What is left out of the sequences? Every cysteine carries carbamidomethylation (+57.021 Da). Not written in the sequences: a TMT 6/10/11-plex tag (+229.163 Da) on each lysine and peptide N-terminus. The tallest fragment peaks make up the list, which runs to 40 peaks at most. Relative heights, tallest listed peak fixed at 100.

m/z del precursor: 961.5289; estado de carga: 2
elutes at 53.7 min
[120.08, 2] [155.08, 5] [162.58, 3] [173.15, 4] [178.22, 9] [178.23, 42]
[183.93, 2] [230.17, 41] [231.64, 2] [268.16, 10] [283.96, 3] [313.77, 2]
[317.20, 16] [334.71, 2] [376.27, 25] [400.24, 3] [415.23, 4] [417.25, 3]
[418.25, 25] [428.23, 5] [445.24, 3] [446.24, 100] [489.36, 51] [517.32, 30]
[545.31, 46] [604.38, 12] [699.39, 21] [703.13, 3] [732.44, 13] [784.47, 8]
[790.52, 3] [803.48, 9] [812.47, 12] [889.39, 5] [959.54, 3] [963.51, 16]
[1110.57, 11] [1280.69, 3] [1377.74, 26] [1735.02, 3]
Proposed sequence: SEVPGIFCAGADLK [99%]
Formula: C80[13C]8H142N18[15N]2O25S
Theoretical neutral mass: 1921.0385 Da
Matched intensity: 84%
Source protein: Methylglutaconyl-CoA hydratase, mitochondrial (Auh, F1LU71)
Location: 107-120
Protein's organism: Rattus norvegicus
Observed mass: 1921.043 Da
Order not fixed by the main ion series: G10-A11
Fragment annotation:
[120.08, 2](F immonium) [155.08, 5](PG internal) [162.58, 3](n/a) [173.15, 4](n/a) [178.22, 9](n/a) [178.23, 42](n/a)
[183.93, 2](n/a) [230.17, 41](intact tag) [231.64, 2](n/a) [268.16, 10](PGI internal) [283.96, 3](n/a) [313.77, 2](n/a)
[317.20, 16](b(1)) [334.71, 2](n/a) [376.27, 25](y(1)) [400.24, 3](n/a) [415.23, 4](PGIF internal) [417.25, 3](n/a)
[418.25, 25](a(2)) [428.23, 5](b(2)-H2O) [445.24, 3](n/a) [446.24, 100](b(2)) [489.36, 51](y(2)) [517.32, 30](a(3))
[545.31, 46](b(3)) [604.38, 12](y(3)) [699.39, 21](b(5)) [703.13, 3](n/a) [732.44, 13](y(5)) [784.47, 8](a(6))
[790.52, 3](n/a) [803.48, 9](y(6)) [812.47, 12](b(6)) [889.39, 5](n/a) [959.54, 3](b(7)) [963.51, 16](y(7))
[1110.57, 11](y(8)) [1280.69, 3](y(10)) [1377.74, 26](y(11)) [1735.02, 3](n/a)

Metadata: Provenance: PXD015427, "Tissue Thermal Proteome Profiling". The material is from Rattus norvegicus. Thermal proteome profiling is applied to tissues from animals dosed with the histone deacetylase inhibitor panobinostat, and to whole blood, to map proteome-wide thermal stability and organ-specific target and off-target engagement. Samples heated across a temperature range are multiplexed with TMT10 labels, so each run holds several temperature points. Digestion: trypsin. Recorded with HCD fragmentation (instrument: Q Exactive).